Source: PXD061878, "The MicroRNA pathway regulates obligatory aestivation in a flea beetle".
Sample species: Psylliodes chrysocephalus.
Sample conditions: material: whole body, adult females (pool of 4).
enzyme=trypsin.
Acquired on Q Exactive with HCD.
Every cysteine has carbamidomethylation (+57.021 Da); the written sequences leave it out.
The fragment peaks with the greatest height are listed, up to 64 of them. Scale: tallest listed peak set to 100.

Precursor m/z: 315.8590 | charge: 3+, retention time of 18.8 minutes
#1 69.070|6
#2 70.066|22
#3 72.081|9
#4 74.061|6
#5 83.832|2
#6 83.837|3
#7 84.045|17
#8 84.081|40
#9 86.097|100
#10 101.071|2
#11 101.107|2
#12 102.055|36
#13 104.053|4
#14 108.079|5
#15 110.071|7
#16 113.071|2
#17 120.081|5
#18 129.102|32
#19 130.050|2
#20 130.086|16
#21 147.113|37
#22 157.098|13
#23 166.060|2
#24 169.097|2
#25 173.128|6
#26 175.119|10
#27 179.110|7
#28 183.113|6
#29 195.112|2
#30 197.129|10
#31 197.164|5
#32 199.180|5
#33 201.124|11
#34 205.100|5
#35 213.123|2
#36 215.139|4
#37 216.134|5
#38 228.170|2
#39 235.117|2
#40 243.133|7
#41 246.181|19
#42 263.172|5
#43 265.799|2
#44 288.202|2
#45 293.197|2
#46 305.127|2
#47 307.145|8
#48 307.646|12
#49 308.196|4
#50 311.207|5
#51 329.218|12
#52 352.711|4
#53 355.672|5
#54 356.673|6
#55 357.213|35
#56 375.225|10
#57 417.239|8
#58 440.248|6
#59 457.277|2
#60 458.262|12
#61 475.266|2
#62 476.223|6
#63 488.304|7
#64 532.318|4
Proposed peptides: {"ISKELEVK": "low", "KSLEIEVK": "low"}
More than one sequence is compatible with the scan.
Peak assignments (first sequence):
| m/z | ion |
|---|---|
| 72.081 | imm. V |
| 74.061 | y1 2+ |
| 84.045 | imm. E-H2O |
| 84.081 | imm. K-NH3 |
| 86.097 | imm. L/I |
| 101.107 | imm. K |
| 102.055 | imm. E |
| 129.102 | y1-H2O |
| 130.086 | y1-NH3 |
| 147.113 | y1 |
| 173.128 | a2 |
| 179.110 | y3-H2O 2+ |
| 183.113 | b2-H2O |
| 201.124 | b2 |
| 215.139 | internal-EL-CO |
| 216.134 | internal-SK |
| 228.170 | y2-H2O |
| 243.133 | internal-EL |
| 246.181 | y2 |
| 311.207 | b3-H2O |
| 329.218 | b3 |
| 357.213 | y3-H2O |
| 375.225 | y3 |
| 440.248 | b4-H2O |
| 458.262 | b4 |
| 488.304 | y4 |